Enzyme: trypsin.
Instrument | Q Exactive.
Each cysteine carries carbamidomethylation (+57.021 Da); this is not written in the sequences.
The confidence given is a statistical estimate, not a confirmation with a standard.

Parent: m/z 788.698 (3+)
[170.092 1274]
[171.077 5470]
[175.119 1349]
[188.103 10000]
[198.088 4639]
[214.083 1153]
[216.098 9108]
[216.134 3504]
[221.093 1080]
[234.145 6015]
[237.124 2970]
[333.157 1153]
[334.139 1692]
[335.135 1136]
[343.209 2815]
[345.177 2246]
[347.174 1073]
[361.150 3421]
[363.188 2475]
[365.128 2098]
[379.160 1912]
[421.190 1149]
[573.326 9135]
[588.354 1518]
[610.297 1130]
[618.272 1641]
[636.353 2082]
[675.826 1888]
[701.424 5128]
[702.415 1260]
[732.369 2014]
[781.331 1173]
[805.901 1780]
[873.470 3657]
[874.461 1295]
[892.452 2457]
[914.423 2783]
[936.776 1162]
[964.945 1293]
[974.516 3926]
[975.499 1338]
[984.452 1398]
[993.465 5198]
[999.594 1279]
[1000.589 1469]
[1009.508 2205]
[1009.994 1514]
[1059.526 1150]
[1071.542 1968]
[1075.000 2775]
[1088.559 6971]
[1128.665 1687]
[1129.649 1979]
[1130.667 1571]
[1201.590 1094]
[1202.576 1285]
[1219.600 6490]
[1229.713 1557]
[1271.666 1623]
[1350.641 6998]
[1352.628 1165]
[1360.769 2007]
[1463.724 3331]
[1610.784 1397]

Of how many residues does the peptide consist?
21 residues long.

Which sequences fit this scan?
NTYGTGCFLMMNTGDKPIESK
Confidence: 0.99

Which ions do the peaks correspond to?
* 188.103 = a2+
* 573.326 = y5+
* 216.098 = b2+
* 1350.641 = y12+
* 1088.559 = y10+
* 1219.600 = y11+
* 234.145 = y2+
* 993.465 = y18++
* 701.424 = y6+
* 198.088 = b2-H2O+
* 974.516 = y9+
* 873.470 = y8+
* 216.134 = y2-H2O+
* 361.150 = b3-H2O+
* 1463.724 = y13+
* 914.423 = y16++
* 1075.000 = y19++
* 363.188 = y3+
* 345.177 = y3-H2O+
* 365.128 = int. GCF
* 732.369 = y13++
* 1071.542 = y10-NH3+
* 379.160 = b3+
* 675.826 = y12++
* 805.901 = y14++
* 984.452 = y18-H2O++
* 1610.784 = y14+
* 964.945 = y17++
* 1202.576 = y11-NH3+
* 421.190 = int. CFL
* 610.297 = y11++
* 1201.590 = y11-H2O+
* 221.093 = int. YG

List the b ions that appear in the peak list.
b2 and b3.

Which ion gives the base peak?
The ion at m/z 188.103 is a2+, corresponding to the first 2 residues (NT), charge 1+, minus CO.

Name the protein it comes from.
Glycerol kinase (glpK, A0A118HNT3, Burkholderia ubonensis), residues 262 to 282; the same sequence is also encoded elsewhere (other genes: 1).

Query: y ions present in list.
y2, y3, y5, y6, y8, y9, y10, y11, y12, y13, y14, y16, y17, y18 and y19.